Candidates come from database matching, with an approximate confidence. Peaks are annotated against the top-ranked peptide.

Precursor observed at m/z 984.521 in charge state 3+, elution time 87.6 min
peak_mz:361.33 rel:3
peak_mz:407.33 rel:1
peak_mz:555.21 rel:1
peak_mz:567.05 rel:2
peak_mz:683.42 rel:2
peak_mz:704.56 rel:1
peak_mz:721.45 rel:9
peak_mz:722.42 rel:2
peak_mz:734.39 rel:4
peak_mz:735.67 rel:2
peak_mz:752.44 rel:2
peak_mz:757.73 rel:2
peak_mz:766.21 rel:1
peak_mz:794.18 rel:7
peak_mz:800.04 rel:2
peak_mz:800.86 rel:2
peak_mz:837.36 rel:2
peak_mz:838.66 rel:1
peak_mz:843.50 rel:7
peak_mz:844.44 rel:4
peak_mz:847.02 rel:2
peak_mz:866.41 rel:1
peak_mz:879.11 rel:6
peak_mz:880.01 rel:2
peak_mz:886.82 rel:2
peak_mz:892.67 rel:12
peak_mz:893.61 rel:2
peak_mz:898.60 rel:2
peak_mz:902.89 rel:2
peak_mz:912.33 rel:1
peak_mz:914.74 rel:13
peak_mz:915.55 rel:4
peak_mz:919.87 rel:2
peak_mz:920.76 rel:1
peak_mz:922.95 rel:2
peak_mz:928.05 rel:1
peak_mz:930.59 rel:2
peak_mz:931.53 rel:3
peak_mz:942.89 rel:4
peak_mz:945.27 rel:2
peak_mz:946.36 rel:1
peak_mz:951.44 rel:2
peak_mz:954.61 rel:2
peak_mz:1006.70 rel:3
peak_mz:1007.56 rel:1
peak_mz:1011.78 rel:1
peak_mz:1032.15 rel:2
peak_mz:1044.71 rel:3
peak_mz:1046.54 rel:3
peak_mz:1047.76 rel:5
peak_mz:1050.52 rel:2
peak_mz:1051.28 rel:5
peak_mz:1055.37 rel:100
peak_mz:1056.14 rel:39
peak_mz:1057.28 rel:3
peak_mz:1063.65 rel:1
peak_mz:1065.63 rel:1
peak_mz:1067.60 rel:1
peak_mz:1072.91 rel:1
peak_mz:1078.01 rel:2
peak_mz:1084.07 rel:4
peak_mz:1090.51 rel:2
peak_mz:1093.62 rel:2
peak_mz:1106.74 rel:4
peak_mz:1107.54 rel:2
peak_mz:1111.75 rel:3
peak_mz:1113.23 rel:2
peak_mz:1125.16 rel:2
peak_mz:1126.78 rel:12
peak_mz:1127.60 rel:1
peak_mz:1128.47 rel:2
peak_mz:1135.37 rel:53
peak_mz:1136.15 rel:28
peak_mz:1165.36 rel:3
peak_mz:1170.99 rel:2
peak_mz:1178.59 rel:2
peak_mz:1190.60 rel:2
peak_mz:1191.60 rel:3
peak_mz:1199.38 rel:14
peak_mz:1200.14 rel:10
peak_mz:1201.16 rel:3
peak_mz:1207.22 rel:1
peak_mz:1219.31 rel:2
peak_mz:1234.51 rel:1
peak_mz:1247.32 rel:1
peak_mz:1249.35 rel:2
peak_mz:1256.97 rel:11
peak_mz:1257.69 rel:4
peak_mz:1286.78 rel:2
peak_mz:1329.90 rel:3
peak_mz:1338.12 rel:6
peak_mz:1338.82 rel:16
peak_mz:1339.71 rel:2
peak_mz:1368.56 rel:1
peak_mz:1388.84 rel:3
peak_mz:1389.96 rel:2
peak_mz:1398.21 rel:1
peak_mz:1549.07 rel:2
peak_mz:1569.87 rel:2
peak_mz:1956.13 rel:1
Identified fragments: 721.45: y5; 361.33: y5++; 879.11: y15++; 914.74: y16++ +A; 1006.70: y18++ +AL; 1055.37: y19++ +P; 1135.37: y20++ +C[+57.0215]; 1199.38: y21++ +K; 1256.97: y22++ +D; 1338.12: y23++ +Y; 892.67: y23+++; 931.53: y7-H2O; 1044.71: y8-H2O; 1569.87: y13-NH3; 722.42: y5 isotope
Top candidate: YIYDKC[+57.0215]PALAAVGPIEQLLDYNRIR (99%)
Modified residues: carbamidomethylation on C6; Chemical formula: C134H211N35O38S; Calculated monoisotopic mass: 2950.5375 Da; Matched intensity: 46%; Neutral mass: 2950.541 Da; Order taken from the database: Y1-I2, A8-L9, A11-D20, Y21-R25

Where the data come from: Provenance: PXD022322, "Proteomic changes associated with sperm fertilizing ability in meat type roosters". The sample was taken from Gallus gallus. Sperm protein content of fertile (fertility above 70%) and subfertile (below 40%) meat-type roosters was compared by label-free GeLC-MS/MS. The aim was to find proteins linked to sperm fertilizing ability. Recorded for this sample: material: spermatozoa. Protease used: trypsin. Instrument = LTQ Orbitrap Velos. Fragment masses are of low resolution, good to about 0.5 m/z.